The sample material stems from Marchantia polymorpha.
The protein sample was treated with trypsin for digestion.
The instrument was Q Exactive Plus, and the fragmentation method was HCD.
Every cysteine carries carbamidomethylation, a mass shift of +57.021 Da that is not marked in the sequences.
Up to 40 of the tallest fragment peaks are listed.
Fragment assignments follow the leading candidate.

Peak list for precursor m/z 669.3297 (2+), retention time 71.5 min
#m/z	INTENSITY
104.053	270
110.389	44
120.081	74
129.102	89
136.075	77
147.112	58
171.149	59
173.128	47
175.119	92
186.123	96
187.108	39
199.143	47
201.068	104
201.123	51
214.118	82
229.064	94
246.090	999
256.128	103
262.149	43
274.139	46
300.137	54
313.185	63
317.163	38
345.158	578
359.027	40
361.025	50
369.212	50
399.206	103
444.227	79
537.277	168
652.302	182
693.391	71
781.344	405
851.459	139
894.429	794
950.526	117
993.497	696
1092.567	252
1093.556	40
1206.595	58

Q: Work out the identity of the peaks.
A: 175.119 y(1) +R, 262.149 y(2) +S, 537.277 y(4) +QF, 652.302 y(5) +D, 781.344 y(6) +E, 894.429 y(7) +I, 993.497 y(8) +V, 1092.567 y(9) +V, 246.090 b(2) +MN, 345.158 b(3) +V, 444.227 b(4) +V, 229.064 b(2)-17, 317.163 a(3), 171.149 internal VV-28, 186.123 internal NV-28, 199.143 internal VV, 214.118 internal NV, 313.185 internal NVV, 104.053 Imm-M, 120.081 Imm-F

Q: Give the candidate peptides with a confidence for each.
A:
#1 MNVVIEDQFSR (prob. 99%)

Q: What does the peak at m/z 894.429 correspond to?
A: m/z 894.429 is labelled y(7), which refers to the last 7 residues (IEDQFSR), charge 1+.

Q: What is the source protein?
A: Exocyst complex component (Mp_1g07700, A0AAF6AMN4), residues 368 to 378 (not unique: other genes encoding it, 1).

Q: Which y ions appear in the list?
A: y1, y2, y4, y5, y6, y7, y8 and y9.